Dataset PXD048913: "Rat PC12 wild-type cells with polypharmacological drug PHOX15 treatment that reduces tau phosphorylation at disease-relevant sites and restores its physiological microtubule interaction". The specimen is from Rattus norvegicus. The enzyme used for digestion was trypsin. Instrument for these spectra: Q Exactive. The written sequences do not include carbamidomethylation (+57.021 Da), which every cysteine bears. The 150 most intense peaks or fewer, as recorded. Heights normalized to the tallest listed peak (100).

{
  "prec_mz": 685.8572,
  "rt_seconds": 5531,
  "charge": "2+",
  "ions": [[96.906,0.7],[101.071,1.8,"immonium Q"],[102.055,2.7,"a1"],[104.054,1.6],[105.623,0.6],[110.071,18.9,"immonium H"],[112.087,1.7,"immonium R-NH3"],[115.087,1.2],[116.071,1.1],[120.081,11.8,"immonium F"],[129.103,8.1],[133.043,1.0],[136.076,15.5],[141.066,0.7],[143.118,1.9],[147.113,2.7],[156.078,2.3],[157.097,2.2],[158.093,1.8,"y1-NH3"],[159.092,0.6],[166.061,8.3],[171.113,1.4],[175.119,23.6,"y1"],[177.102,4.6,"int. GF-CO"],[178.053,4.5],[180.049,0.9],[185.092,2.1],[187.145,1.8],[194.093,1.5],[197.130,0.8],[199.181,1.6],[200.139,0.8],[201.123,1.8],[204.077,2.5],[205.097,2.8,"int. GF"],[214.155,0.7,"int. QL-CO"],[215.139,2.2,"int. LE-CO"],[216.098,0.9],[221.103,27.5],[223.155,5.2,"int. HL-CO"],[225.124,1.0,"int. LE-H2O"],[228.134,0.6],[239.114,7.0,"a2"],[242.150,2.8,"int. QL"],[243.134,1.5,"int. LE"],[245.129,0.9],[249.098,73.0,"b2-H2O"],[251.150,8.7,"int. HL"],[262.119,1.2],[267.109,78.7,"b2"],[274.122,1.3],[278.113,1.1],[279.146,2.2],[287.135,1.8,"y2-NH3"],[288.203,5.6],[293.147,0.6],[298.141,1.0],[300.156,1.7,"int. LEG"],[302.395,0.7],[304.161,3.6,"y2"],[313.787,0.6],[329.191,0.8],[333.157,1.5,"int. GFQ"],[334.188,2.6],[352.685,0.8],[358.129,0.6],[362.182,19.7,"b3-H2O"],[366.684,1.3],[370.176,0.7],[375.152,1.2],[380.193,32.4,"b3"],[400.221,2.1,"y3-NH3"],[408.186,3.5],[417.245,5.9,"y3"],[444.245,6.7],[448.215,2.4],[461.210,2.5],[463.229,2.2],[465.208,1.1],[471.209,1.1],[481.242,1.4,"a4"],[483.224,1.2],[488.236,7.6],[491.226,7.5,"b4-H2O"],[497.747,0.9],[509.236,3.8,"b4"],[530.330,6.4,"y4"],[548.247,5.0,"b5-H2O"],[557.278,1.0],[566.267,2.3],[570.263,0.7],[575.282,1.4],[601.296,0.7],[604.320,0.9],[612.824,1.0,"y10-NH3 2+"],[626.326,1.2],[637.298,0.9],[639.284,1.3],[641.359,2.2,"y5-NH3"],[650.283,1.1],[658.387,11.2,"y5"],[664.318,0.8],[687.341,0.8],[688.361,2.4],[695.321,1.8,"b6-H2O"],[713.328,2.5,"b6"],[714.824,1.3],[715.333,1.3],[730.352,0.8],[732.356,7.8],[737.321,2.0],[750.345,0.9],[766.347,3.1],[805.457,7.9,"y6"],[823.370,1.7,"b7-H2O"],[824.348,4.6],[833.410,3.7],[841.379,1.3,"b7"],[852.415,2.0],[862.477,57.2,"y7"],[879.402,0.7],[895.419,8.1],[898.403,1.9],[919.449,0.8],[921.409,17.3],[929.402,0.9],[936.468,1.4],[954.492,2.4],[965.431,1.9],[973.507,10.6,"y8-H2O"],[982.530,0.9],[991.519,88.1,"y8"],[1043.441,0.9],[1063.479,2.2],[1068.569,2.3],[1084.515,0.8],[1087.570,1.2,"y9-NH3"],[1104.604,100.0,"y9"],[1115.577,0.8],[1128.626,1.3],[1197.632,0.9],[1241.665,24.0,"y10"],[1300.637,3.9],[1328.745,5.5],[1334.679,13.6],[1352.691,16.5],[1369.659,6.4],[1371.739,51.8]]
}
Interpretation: EHLEGFQLLER
Reliability: confident, 99%
Elemental formula: C61H95N17O19
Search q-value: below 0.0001
Precursor neutral mass: 1369.700 Da